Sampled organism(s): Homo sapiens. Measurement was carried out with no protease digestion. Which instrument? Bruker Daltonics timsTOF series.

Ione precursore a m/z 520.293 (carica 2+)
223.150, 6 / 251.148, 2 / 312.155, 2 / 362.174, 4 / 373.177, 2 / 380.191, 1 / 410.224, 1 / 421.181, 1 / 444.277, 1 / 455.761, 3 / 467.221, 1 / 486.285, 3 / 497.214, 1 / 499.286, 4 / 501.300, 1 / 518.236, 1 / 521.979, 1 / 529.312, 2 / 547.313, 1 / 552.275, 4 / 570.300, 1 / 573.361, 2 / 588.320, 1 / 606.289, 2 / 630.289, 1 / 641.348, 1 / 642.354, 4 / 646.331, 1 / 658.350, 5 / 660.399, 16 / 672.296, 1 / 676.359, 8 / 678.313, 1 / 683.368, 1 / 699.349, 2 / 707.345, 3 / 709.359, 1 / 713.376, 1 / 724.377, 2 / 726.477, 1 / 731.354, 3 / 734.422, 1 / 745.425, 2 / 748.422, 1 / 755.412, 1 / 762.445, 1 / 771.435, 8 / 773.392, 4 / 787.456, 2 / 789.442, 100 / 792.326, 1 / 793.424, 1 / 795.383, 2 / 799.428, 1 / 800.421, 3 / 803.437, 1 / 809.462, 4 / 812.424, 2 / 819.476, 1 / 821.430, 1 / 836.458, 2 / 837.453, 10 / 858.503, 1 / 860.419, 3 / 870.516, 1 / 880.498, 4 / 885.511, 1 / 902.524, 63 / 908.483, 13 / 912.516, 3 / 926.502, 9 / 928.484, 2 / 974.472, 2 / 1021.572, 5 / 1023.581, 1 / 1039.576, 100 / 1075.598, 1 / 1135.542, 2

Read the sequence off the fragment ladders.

The precursor sits at m/z 520.293 with charge 2+, so the neutral mass is 1038.571 Da.

y-ion series, C-terminus onward, starting at 19.018 (water plus a proton):
y? 573.361: +554.343 = an open gap
y? 660.399: +87.038 = S
y? 789.442: +129.043 = E
y? 902.524: +113.082 = L/I
From the last y ion to the intact peptide (MH+): 137.05 = H

b ladder, starting at 1.007 for a proton, read from the N-terminus:
b2 251.148: +250.141 = tentatively H + L/I, order unknown
b3 380.191: +129.043 = E
b4 467.221: +87.030 = S
b6 724.377: +257.156 = tentatively E + K, or R + T, order unknown
b7 837.453: +113.076 = L/I
b8 908.483: +71.030 = A
(MH+ - H2O) less the final b ion: 113.09 = L/I

These singly charged ions give only part of the sequence: HLES(257.156 Da)LAL. I and L are not distinguished.

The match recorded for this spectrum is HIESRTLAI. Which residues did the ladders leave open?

RT accounts for the 257.156 gap (calc. 257.149).
The whole peptide comes to 1038.582 Da, against 1038.571 measured.

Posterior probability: 99%
Explained peaks: 789.442 y_7, 1039.576 parent, 902.524 y_8, 660.399 y_6, 908.483 b_8, 837.453 b_7, 771.435 y_7-H2O, 223.150 a_2, 880.498 a_8, 809.462 a_7, 707.345 b_6-NH3, 724.377 b_6, 251.148 b_2, 606.289 b_5-NH3, 573.361 y_5, 373.177 int(ESR), 467.221 b_4, 410.224 b_7-H2O++, 380.191 b_3